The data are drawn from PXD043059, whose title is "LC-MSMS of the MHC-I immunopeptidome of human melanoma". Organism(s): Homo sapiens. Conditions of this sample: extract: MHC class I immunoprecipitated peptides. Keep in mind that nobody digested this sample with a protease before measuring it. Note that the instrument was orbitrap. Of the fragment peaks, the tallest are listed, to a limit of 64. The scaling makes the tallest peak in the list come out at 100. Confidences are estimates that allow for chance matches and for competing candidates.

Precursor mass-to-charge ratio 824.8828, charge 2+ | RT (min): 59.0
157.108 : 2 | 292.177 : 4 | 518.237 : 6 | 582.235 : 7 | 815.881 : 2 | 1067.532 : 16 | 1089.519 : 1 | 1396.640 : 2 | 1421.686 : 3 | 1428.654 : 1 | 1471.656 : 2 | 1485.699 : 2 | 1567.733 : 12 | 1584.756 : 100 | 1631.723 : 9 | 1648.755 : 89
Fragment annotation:
292.177: a2
518.237: b4-CH4SO
582.235: b4
815.881: precursor-H2O^2
1067.532: y9
1396.640: b11
1428.654: y12-CH4SO
1648.755: precursor
Best hit: RYM[Oxidation]DAWNTVSRAY, 0.60